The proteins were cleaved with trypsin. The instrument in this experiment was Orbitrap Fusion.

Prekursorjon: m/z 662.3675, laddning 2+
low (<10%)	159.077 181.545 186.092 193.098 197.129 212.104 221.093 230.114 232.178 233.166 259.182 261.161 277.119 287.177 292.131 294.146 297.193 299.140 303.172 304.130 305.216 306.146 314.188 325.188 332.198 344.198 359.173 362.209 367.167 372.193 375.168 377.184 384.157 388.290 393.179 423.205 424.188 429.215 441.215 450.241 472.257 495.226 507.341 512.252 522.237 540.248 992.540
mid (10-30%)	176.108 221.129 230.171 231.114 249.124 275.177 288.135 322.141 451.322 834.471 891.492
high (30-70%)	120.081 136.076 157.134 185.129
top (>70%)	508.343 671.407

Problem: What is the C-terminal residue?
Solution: That is lysine (K).

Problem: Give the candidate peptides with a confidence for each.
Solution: AIFTGYYGK(tmtpro)
Probability correct: 99%

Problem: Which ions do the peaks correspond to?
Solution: 120.081 imm F, 136.076 imm Y, 157.134 a2, 159.077 int(TG), 185.129 b2, 193.098 int(GY-CO), 221.093 int(GY), 221.129 int(FT-CO), 231.114 int(FT-H2O), 233.166 int(IF-CO), 249.124 int(FT), 261.161 int(IF), 288.135 int(FTG-H2O), 304.130 int(TGY-H2O), 305.216 whole tag, 306.146 int(FTG), 314.188 b3-H2O, 322.141 int(TGY), 332.198 b3, 344.198 int(IFT-H2O), 362.209 int(IFT), 384.157 int(GYY), 451.322 y1, 472.257 b5-H2O, 508.343 y2, 671.407 y3, 834.471 y4, 891.492 y5, 992.540 y6